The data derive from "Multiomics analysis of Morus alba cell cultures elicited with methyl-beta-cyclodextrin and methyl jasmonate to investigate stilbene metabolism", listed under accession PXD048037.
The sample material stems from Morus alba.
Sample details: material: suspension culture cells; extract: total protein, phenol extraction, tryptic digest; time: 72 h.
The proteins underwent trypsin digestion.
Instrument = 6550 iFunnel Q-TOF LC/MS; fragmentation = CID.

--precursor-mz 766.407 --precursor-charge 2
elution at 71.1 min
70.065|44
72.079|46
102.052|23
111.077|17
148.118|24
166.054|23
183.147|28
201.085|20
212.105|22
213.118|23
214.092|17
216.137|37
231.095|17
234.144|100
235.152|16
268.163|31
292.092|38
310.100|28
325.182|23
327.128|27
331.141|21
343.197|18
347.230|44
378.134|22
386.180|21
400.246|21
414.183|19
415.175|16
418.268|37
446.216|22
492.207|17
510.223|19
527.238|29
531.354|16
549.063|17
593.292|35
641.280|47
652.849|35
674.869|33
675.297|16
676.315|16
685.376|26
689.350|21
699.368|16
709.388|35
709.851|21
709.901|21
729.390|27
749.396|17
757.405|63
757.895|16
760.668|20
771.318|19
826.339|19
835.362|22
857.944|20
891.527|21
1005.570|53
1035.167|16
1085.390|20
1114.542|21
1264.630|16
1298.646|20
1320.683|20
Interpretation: NPDSLNFNVIAISK - 0.99
PTMs: none
Theoretical neutral mass: 1530.8042 Da
Bond coverage: 9 of 13
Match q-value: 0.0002
From protein: ubiquitinyl hydrolase 1 (L484_024018, W9RXQ9)
Protein positions: 217-230
Order not fixed by the main ion series: S4-L5, F7-V9, S13-K14
Fragment annotation: 70.065 [imm(P)]; 72.079 [imm(V)]; 212.105 [b2]; 216.137 [y2-H2O]; 234.144 [y2]; 310.100 [b3-NH3]; 327.128 [b3]; 347.230 [y3]; 418.268 [y4]; 510.223 [b5-NH3]; 527.238 [b5]; 531.354 [y5]; 641.280 [b6]; 709.388 [y13++]; 757.405 [parent-H2O++]; 757.895 [parent-NH3++]; 771.318 [b7-NH3]; 891.527 [y8]; 1005.570 [y9]; 1114.542 [b10]